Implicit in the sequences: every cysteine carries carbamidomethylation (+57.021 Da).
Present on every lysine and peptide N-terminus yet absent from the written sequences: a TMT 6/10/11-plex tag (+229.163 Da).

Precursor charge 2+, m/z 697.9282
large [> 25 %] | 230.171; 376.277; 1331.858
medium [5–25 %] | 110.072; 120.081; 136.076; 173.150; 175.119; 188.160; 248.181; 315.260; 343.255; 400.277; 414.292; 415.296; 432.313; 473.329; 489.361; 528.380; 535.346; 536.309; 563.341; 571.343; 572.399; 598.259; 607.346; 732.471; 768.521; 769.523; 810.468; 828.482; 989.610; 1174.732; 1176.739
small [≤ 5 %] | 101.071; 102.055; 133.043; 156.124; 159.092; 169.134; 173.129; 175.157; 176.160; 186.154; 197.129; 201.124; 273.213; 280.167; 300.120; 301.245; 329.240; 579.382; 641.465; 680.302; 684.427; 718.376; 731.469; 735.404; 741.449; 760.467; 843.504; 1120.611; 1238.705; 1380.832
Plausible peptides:
#1 IGYPVM[Oxidation]IK, confident, 99%
PTMs: oxidation on M6
Theoretical neutral mass: 1393.8409 Da
Error: +0.7 ppm
Bonds covered: 5 of 7
Measured neutral mass: 1393.842 Da
Peak annotations: 136.076 Y immonium | 230.171 intact tag | 315.260 a1 | 343.255 b1 | 376.277 y1 | 400.277 b2 | 489.361 y2 | 535.346 a3 | 563.341 b3 | 572.399 y3-CH4SO | 741.449 b5-H2O | 768.521 y5-CH4SO

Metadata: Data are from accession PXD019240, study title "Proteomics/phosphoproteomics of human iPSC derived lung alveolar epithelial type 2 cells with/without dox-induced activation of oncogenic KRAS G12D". The sample derives from Homo sapiens. Recorded for this sample: strain: iPSC line with NKX2-1 GFP and SFTPC tdTomato reporters; material: iPSC-derived alveolar epithelial type 2 cells; genotype: doxycycline-inducible KRAS G12D in AAVS1; extract: whole proteome; tmt mix: doxycycline vs vehicle. Digestion of the proteins employed trypsin. The instrument in this experiment was Q Exactive HF-X. Where isotope peaks gave a fragment's charge, it was converted to its singly charged m/z.